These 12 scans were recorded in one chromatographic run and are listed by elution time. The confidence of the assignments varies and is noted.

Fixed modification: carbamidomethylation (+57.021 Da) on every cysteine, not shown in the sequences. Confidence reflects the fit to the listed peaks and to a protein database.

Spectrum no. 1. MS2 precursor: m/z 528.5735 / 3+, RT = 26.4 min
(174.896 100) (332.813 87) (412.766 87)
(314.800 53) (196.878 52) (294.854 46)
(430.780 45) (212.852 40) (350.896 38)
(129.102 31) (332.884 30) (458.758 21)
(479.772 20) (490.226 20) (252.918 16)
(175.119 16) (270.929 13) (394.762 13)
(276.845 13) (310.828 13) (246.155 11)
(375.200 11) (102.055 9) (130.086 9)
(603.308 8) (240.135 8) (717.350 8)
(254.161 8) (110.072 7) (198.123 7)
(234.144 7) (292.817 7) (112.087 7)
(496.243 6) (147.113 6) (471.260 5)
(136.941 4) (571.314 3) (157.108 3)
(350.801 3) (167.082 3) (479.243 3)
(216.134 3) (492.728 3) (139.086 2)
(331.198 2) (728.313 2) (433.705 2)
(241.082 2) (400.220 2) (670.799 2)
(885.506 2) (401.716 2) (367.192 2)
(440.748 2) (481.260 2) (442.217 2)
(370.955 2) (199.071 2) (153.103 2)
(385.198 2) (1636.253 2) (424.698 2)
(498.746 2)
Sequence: KQKGS[Phospho]EENLDEAR [very likely]
Modifications: phosphorylation on S5; Chemical formula: C60H103N20O28P; Share of listed intensity explained: 11%; Precursor neutral mass: 1582.699 Da
What each peak is:
m/z 175.119: y1+
m/z 246.155: y2+
m/z 375.200: y3+
m/z 490.226: y4+
m/z 603.308: y5+
m/z 717.350: y6+
m/z 728.313: y12++
m/z 157.108: y1-H2O+
m/z 240.135: b2-NH3+
m/z 385.198: b7-H3PO4++
m/z 442.217: b8-H3PO4++
m/z 102.055: Imm-E
m/z 112.087: Imm-R-NH3

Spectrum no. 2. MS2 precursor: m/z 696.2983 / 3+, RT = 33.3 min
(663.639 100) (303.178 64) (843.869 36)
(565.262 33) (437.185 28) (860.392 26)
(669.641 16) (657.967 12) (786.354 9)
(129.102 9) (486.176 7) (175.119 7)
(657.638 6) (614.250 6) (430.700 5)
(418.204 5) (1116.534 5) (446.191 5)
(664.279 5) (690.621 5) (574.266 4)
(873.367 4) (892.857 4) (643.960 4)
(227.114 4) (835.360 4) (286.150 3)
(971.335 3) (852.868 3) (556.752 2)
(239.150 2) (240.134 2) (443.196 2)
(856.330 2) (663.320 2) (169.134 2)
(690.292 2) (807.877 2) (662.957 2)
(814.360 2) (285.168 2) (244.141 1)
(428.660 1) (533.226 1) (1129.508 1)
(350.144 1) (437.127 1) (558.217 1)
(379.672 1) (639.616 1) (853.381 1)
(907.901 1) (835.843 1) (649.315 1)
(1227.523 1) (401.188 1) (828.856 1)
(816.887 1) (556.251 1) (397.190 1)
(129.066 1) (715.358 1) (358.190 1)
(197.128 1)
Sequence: SRS[Phospho]CREDQKPVMDDQR [near certain]
Modifications: phosphorylation on S3; Chemical formula: C77H132N29O33PS2; Share of listed intensity explained: 78%; Precursor neutral mass: 2085.873 Da
What each peak is:
m/z 175.119: y1+
m/z 303.178: y2+
m/z 418.204: y3+
m/z 533.226: y4+
m/z 860.392: y7+
m/z 430.700: y7++
m/z 244.141: b2+
m/z 428.660: b6++
m/z 971.335: b7+
m/z 486.176: b7++
m/z 614.250: b9++
m/z 892.857: b14++
m/z 285.168: y2-H2O+
m/z 286.150: y2-NH3+
m/z 227.114: b2-NH3+
m/z 379.672: b6-H3PO4++
m/z 873.367: b7-H3PO4+
m/z 437.185: b7-H3PO4++
m/z 1129.508: b9-H3PO4+
m/z 565.262: b9-H3PO4++
m/z 663.320: b11-H3PO4++
m/z 786.354: b13-H3PO4++
m/z 843.869: b14-H3PO4++
m/z 907.901: b15-H3PO4++
m/z 663.639: parent-H3PO4+++
m/z 690.292: parent-H2O+++
m/z 690.621: parent-NH3+++
m/z 169.134: int. PV-CO
m/z 197.128: int. PV
m/z 443.196: int. PVMD

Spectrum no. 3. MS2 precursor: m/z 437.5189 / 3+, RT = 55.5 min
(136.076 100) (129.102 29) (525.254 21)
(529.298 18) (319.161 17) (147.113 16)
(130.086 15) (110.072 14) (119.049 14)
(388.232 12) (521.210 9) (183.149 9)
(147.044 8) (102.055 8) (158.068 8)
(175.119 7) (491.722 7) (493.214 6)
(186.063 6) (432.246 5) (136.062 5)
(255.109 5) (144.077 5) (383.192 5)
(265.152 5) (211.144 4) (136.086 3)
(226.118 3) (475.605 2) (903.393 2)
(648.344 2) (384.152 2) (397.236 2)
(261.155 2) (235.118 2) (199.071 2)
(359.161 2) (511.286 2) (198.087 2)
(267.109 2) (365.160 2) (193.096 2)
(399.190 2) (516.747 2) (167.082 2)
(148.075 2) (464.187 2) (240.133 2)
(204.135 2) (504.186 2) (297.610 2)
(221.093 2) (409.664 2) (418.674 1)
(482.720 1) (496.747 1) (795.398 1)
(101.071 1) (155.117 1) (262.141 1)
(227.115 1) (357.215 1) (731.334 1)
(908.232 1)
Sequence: YGS[Phospho]QEHPIGDK [near certain]
Modifications: phosphorylation on S3; Chemical formula: C53H80N15O22P; Share of listed intensity explained: 67%; Precursor neutral mass: 1309.535 Da
What each peak is:
m/z 147.113: y1+
m/z 262.141: y2+
m/z 319.161: y3+
m/z 432.246: y4+
m/z 529.298: y5+
m/z 265.152: y5++
m/z 795.398: y7+
m/z 221.093: b2+
m/z 129.102: y1-H2O+
m/z 130.086: y1-NH3+
m/z 511.286: y5-H2O+
m/z 648.344: y6-H2O+
m/z 496.747: y9-H3PO4++
m/z 525.254: y10-H3PO4++
m/z 193.096: a2+
m/z 183.149: int. PI-CO
m/z 211.144: int. PI
m/z 235.118: int. HP
m/z 267.109: int. EH
m/z 383.192: int. PIGD
m/z 101.071: Imm-Q
m/z 102.055: Imm-E
m/z 110.072: Imm-H
m/z 136.076: Imm-Y

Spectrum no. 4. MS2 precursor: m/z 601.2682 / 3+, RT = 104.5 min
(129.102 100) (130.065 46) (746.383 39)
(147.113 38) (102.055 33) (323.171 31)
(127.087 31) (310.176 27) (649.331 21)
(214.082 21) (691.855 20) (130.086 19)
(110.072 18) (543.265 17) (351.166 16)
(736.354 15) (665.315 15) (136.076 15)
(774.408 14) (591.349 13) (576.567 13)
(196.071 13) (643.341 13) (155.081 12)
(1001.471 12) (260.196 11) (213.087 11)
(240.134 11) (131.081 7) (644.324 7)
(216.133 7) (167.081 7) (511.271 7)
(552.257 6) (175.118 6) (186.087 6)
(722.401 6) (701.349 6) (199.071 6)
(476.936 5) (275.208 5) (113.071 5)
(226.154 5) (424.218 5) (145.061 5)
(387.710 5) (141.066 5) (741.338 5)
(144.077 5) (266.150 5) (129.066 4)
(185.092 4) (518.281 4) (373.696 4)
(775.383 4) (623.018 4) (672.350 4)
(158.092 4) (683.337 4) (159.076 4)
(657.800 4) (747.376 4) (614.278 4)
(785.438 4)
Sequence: GSSANASKWS[Phospho]PPQNYK [very likely]
Modifications: phosphorylation on S10; Chemical formula: C75H113N22O28P; Share of listed intensity explained: 42%; Precursor neutral mass: 1800.783 Da
What each peak is:
m/z 147.113: y1+
m/z 310.176: y2+
m/z 424.218: y3+
m/z 649.331: y5+
m/z 746.383: y6+
m/z 373.696: y6++
m/z 614.278: y9++
m/z 657.800: y10++
m/z 145.061: b2+
m/z 129.102: y1-H2O+
m/z 130.086: y1-NH3+
m/z 644.324: y11-H3PO4++
m/z 701.349: y12-H3PO4++
m/z 741.338: y12-H2O++
m/z 214.082: b3-H2O+
m/z 323.171: int. PPQ
m/z 136.076: Imm-Y

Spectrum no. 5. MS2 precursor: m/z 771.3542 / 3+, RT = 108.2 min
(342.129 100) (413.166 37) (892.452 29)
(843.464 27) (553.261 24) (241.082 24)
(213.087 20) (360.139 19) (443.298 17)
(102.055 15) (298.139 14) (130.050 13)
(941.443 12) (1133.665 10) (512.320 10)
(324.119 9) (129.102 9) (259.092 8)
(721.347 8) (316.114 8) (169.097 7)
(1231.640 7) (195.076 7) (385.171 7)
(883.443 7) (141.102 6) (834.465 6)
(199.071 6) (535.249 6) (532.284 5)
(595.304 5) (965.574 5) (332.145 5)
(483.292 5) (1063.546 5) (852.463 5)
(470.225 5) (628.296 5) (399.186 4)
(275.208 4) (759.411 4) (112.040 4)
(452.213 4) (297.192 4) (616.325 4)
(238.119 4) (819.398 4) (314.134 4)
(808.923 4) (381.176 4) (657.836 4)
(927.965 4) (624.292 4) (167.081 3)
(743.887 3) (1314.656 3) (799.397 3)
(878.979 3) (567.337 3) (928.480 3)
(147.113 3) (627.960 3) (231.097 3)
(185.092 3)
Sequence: [Acetyl]-SETAPAETAT[Phospho]PAPVEKS[Phospho]PAKK [very likely]; or [Acetyl]-SETAPAET[Phospho]ATPAPVEKS[Phospho]PAKK [long shot]
Modifications: acetylation on the N-terminus, phosphorylation on T10 and phosphorylation on S17; Chemical formula: C93H156N24O40P2; Share of listed intensity explained: 65%; Precursor neutral mass: 2311.041 Da
What each peak is for the first candidate:
m/z 147.113: y1+
m/z 275.208: y2+
m/z 443.298: y4+
m/z 1063.546: y9+
m/z 532.284: y9++
m/z 1231.640: y11+
m/z 616.325: y11++
m/z 941.443: y17++
m/z 130.050: b1+
m/z 259.092: b2+
m/z 360.139: b3+
m/z 129.102: y1-H2O+
m/z 512.320: y5-H3PO4+
m/z 965.574: y9-H3PO4+
m/z 483.292: y9-H3PO4++
m/z 1133.665: y11-H3PO4+
m/z 567.337: y11-H3PO4++
m/z 743.887: y14-H3PO4++
m/z 892.452: y17-H3PO4++
m/z 927.965: y18-H3PO4++
m/z 241.082: b2-H2O+
m/z 342.129: b3-H2O+
m/z 413.166: b4-H2O+
m/z 102.055: a1+
m/z 231.097: a2+
m/z 332.145: a3+
m/z 141.102: int. AP-CO
m/z 169.097: int. AP
m/z 297.192: int. PAK
m/z 298.139: int. PAE
m/z 399.186: int. ETAP
m/z 470.225: int. PAETA

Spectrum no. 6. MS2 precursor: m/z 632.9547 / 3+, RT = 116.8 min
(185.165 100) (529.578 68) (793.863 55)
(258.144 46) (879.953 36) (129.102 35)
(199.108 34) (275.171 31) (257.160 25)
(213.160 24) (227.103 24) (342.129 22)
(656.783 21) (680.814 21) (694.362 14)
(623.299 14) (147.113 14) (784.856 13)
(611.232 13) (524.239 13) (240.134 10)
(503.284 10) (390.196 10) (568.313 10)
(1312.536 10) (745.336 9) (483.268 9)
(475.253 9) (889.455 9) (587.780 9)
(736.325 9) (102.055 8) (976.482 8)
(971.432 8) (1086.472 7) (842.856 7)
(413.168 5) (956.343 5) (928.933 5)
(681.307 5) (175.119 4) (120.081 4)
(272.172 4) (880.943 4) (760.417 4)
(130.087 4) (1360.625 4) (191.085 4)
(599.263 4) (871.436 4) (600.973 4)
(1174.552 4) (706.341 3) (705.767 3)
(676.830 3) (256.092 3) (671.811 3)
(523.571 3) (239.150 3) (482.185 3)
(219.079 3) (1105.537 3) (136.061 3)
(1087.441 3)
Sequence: VIPEDAS[Phospho]ESEEKLDQK [near certain]
Modifications: phosphorylation on S7; Chemical formula: C76H126N19O35P; Share of listed intensity explained: 62%; Precursor neutral mass: 1895.842 Da
What each peak is:
m/z 147.113: y1+
m/z 275.171: y2+
m/z 390.196: y3+
m/z 503.284: y4+
m/z 760.417: y6+
m/z 889.455: y7+
m/z 976.482: y8+
m/z 1105.537: y9+
m/z 842.856: y14++
m/z 213.160: b2+
m/z 129.102: y1-H2O+
m/z 130.087: y1-NH3+
m/z 257.160: y2-H2O+
m/z 258.144: y2-NH3+
m/z 871.436: y7-H2O+
m/z 1174.552: y10-H3PO4+
m/z 587.780: y10-H3PO4++
m/z 623.299: y11-H3PO4++
m/z 1360.625: y12-H3PO4+
m/z 680.814: y12-H3PO4++
m/z 793.863: y14-H3PO4++
m/z 745.336: b13-H2O++
m/z 185.165: a2+
m/z 199.108: int. PE-CO
m/z 227.103: int. PE
m/z 342.129: int. PED
m/z 413.168: int. PEDA
m/z 102.055: Imm-E

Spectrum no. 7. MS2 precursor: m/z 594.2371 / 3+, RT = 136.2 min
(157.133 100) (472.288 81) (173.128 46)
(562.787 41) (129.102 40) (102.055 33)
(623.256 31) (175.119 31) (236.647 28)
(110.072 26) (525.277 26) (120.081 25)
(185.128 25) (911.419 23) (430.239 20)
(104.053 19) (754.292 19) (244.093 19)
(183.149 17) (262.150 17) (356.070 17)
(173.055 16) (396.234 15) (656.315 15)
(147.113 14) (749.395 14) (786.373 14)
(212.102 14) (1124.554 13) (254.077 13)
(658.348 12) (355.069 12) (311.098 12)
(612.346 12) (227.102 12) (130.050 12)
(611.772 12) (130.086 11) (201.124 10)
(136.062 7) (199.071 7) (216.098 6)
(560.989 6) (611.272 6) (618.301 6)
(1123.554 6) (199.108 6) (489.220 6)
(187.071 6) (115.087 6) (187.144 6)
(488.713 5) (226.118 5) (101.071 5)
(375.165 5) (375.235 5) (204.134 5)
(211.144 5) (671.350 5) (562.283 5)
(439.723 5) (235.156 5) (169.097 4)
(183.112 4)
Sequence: RGS[Phospho]LEMSS[Phospho]DGEPLSR [toss-up]; or RGS[Phospho]LEMS[Phospho]SDGEPLSR [long shot]
Precursor neutral mass: 1779.689 Da
What each peak is for the first candidate:
m/z 175.119: y1+
m/z 262.150: y2+
m/z 375.235: y3+
m/z 472.288: y4+
m/z 236.647: y4++
m/z 658.348: y6+
m/z 623.256: b5+
m/z 754.292: b6+
m/z 396.234: b4-H3PO4+
m/z 525.277: b5-H3PO4+
m/z 656.315: b6-H3PO4+
m/z 102.055: Imm-E
m/z 104.053: Imm-M

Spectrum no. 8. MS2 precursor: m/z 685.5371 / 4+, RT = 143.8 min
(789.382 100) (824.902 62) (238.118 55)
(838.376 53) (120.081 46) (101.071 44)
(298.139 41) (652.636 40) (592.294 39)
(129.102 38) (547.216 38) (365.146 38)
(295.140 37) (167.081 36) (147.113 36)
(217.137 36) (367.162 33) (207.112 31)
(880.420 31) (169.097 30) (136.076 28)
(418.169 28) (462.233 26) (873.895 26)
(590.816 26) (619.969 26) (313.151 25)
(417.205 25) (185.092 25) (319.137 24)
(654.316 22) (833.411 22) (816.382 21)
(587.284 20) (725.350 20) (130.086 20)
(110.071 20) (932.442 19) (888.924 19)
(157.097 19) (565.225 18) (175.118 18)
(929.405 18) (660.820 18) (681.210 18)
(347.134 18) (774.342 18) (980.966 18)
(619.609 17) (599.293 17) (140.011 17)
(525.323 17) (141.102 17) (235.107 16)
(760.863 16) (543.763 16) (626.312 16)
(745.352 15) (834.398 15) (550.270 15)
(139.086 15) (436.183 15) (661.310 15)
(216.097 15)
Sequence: ESS[Phospho]PAEPSQAGAYDRLS[Phospho]PHHWEK [likely]; or ES[Phospho]SPAEPSQAGAYDRLS[Phospho]PHHWEK [long shot]
Precursor neutral mass: 2738.119 Da
What each peak is for the first candidate:
m/z 147.113: y1+
m/z 462.233: y3+
m/z 599.293: y4+
m/z 833.411: y6+
m/z 417.205: y6++
m/z 774.342: y11++
m/z 838.376: y13++
m/z 873.895: y14++
m/z 681.210: b6+
m/z 129.102: y1-H2O+
m/z 130.086: y1-NH3+
m/z 816.382: y6-NH3+
m/z 725.350: y11-H3PO4++
m/z 760.863: y12-H3PO4++
m/z 789.382: y13-H3PO4++
m/z 824.902: y14-H3PO4++
m/z 888.924: y15-H3PO4++
m/z 929.405: y15-NH3++
m/z 932.442: y16-H3PO4++
m/z 980.966: y17-H3PO4++
m/z 295.140: int. PSQ-H2O
m/z 298.139: int. PAE
m/z 313.151: int. PSQ
m/z 101.071: Imm-Q
m/z 110.071: Imm-H
m/z 136.076: Imm-Y

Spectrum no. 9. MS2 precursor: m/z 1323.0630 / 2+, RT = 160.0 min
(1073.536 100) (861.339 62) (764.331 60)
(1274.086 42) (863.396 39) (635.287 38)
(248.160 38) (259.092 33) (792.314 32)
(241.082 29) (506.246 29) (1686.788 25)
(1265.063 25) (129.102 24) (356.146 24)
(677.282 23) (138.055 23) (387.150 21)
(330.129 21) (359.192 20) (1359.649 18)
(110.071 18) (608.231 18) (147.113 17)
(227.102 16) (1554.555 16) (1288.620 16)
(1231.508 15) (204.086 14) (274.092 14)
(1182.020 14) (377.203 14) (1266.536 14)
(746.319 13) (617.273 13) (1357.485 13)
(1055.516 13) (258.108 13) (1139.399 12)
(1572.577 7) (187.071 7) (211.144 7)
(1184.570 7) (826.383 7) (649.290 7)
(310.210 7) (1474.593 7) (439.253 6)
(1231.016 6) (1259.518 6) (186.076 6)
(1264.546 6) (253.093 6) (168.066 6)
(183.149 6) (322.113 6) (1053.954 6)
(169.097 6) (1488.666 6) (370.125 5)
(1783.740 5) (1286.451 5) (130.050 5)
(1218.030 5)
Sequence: [Acetyl]-AAPEEHDS[Phospho]PTEASQPIVEEEETK [near certain]
Modifications: acetylation on the N-terminus and phosphorylation on S8; Chemical formula: C107H166N27O49P; Share of listed intensity explained: 82%; Precursor neutral mass: 2644.111 Da
What each peak is:
m/z 147.113: y1+
m/z 248.160: y2+
m/z 377.203: y3+
m/z 506.246: y4+
m/z 635.287: y5+
m/z 764.331: y6+
m/z 863.396: y7+
m/z 1073.536: y9+
m/z 1288.620: y11+
m/z 1359.649: y12+
m/z 1686.788: y15+
m/z 1231.016: y21++
m/z 1266.536: y22++
m/z 677.282: b6+
m/z 792.314: b7+
m/z 1286.451: b11+
m/z 1357.485: b12+
m/z 1572.577: b14+
m/z 129.102: y1-H2O+
m/z 359.192: y3-H2O+
m/z 617.273: y5-H2O+
m/z 746.319: y6-H2O+
m/z 1055.516: y9-H2O+
m/z 1184.570: y10-NH3+
m/z 1182.020: y21-H3PO4++
m/z 861.339: b8-H3PO4+
m/z 1139.399: b10-H2O+
m/z 1259.518: b12-H3PO4+
m/z 1474.593: b14-H3PO4+
m/z 1554.555: b14-H2O+
m/z 649.290: a6+
m/z 1274.086: parent-H3PO4++
m/z 169.097: int. AP
m/z 183.149: int. PI-CO
m/z 211.144: int. PI
m/z 227.102: int. PE
m/z 241.082: int. EE-H2O
m/z 253.093: int. HD
m/z 259.092: int. EE
m/z 310.210: int. PIV
m/z 356.146: int. PEE
m/z 439.253: int. PIVE
m/z 608.231: int. PEEHD
m/z 110.071: Imm-H
m/z 1231.508: y21++ isotope

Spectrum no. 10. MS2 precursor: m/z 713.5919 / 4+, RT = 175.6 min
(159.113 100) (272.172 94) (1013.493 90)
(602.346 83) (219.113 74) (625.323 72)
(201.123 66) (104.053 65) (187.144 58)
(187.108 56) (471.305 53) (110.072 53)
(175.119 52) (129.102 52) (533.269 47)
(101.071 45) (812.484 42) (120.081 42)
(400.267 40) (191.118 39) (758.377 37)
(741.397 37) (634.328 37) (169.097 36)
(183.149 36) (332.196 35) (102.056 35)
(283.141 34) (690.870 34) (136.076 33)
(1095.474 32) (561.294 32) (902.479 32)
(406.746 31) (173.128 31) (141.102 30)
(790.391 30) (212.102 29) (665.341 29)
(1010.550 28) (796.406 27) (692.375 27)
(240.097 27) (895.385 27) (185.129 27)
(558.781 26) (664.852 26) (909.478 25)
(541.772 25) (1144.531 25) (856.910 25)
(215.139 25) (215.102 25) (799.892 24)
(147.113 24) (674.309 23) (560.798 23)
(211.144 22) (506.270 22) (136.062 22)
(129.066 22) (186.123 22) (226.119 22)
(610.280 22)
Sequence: SVISHSVTSDMQTIEQES[Phospho]PIMAKPR [near certain]
Modifications: phosphorylation on S18; Chemical formula: C116H196N33O44PS2; Share of listed intensity explained: 56%; Precursor neutral mass: 2850.338 Da
What each peak is:
m/z 175.119: y1+
m/z 272.172: y2+
m/z 400.267: y3+
m/z 471.305: y4+
m/z 602.346: y5+
m/z 812.484: y7+
m/z 406.746: y7++
m/z 187.108: b2+
m/z 1013.493: b10+
m/z 1144.531: b11+
m/z 1010.550: y9-H3PO4+
m/z 610.280: y10-NH3++
m/z 634.328: y11-H3PO4++
m/z 674.309: y11-H2O++
m/z 690.870: y12-H3PO4++
m/z 741.397: y13-H3PO4++
m/z 169.097: b2-H2O+
m/z 506.270: b5-H2O+
m/z 692.375: b7-H2O+
m/z 159.113: a2+
m/z 173.128: int. IS-CO
m/z 183.149: int. PI-CO
m/z 187.144: int. TI-CO
m/z 201.123: int. IS
m/z 211.144: int. PI
m/z 215.139: int. TI
m/z 101.071: Imm-Q
m/z 102.056: Imm-E
m/z 104.053: Imm-M
m/z 110.072: Imm-H

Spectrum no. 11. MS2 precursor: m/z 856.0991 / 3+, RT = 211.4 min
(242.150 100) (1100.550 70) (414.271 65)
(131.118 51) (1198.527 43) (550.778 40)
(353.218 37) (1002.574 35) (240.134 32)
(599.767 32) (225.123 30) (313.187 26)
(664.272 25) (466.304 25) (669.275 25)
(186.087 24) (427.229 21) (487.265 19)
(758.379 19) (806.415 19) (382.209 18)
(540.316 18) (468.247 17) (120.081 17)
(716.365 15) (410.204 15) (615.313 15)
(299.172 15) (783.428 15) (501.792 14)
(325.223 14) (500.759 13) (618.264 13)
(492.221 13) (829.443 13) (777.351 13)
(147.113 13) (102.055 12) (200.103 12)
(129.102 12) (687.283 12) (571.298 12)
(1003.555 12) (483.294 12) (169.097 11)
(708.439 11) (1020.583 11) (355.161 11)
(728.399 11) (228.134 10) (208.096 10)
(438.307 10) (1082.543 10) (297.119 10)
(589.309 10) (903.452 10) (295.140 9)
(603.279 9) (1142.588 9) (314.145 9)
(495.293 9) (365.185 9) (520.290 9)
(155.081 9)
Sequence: LQANLTFDPAALLPGAS[Phospho]PKS[Phospho]PGLK [very likely]
Modifications: phosphorylation on S17 and phosphorylation on S20; Chemical formula: C110H182N28O38P2; Share of listed intensity explained: 62%; Precursor neutral mass: 2565.275 Da
What each peak is:
m/z 147.113: y1+
m/z 414.271: y4+
m/z 806.415: y7+
m/z 1198.527: y11+
m/z 599.767: y11++
m/z 242.150: b2+
m/z 313.187: b3+
m/z 427.229: b4+
m/z 540.316: b5+
m/z 903.452: b8+
m/z 1142.588: b11+
m/z 129.102: y1-H2O+
m/z 483.294: y5-H3PO4+
m/z 708.439: y7-H3PO4+
m/z 1100.550: y11-H3PO4+
m/z 550.778: y11-H3PO4++
m/z 783.428: y16-H3PO4++
m/z 225.123: b2-NH3+
m/z 410.204: b4-NH3+
m/z 155.081: int. PG
m/z 169.097: int. PA
m/z 186.087: int. AN
m/z 200.103: int. QA
m/z 228.134: int. NL
m/z 240.134: int. PAA
m/z 299.172: int. ANL
m/z 314.145: int. QAN
m/z 353.218: int. PAAL
m/z 355.161: int. DPAA
m/z 466.304: int. PAALL
m/z 618.264: int. PGAS[Phospho]PK
m/z 120.081: Imm-F

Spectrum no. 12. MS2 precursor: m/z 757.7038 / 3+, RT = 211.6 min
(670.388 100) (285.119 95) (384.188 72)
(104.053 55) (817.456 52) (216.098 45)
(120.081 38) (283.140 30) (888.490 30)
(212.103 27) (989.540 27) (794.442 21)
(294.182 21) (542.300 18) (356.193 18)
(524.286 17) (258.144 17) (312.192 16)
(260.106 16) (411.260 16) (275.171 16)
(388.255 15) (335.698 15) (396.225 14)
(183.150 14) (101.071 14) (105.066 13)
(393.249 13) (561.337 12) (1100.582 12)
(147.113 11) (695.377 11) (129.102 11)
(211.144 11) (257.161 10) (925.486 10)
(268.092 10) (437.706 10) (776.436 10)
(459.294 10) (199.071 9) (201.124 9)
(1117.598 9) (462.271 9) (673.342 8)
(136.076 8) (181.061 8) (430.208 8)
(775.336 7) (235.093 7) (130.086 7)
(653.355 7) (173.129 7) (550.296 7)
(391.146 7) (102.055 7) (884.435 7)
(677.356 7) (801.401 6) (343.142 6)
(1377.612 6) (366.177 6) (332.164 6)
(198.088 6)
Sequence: SQS[Phospho]VPLTVMMQTAFPNALQK [very likely]; or SQSVPLT[Phospho]VMMQTAFPNALQK [long shot]
Modifications: phosphorylation on S3; Chemical formula: C96H160N25O32PS2; Share of listed intensity explained: 86%; Precursor neutral mass: 2270.090 Da
What each peak is for the first candidate:
m/z 147.113: y1+
m/z 275.171: y2+
m/z 388.255: y3+
m/z 459.294: y4+
m/z 670.388: y6+
m/z 335.698: y6++
m/z 817.456: y7+
m/z 888.490: y8+
m/z 989.540: y9+
m/z 1117.598: y10+
m/z 216.098: b2+
m/z 129.102: y1-H2O+
m/z 130.086: y1-NH3+
m/z 257.161: y2-H2O+
m/z 258.144: y2-NH3+
m/z 653.355: y6-NH3+
m/z 1100.582: y10-NH3+
m/z 550.296: y10-H2O++
m/z 198.088: b2-H2O+
m/z 199.071: b2-NH3+
m/z 285.119: b3-H3PO4+
m/z 384.188: b4-H3PO4+
m/z 695.377: b7-H3PO4+
m/z 775.336: b7-H2O+
m/z 794.442: b8-H3PO4+
m/z 925.486: b9-H3PO4+
m/z 173.129: int. TV-CO
m/z 183.150: int. PL-CO
m/z 201.124: int. TV
m/z 211.144: int. PL
m/z 212.103: int. PN
m/z 260.106: int. MQ
m/z 283.140: int. PNA
m/z 294.182: int. PLT-H2O
m/z 312.192: int. PLT
m/z 332.164: int. TVM
m/z 391.146: int. MMQ
m/z 396.225: int. PNAL
m/z 411.260: int. VPLT
m/z 430.208: int. AFPN
m/z 524.286: int. PNALQ
m/z 542.300: int. PLTVM
m/z 673.342: int. PLTVMM
m/z 101.071: Imm-Q
m/z 104.053: Imm-M
m/z 120.081: Imm-F

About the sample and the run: The sample under study is from Homo sapiens. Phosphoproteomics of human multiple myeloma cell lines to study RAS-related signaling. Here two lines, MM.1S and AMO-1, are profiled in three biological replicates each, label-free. Sample conditions: health: multiple myeloma; strain: AMO-1; extract: phosphopeptide enrichment (Fe3+-IMAC). Protein cleavage by trypsin. The instrument was Q Exactive Plus, and the fragmentation method was HCD.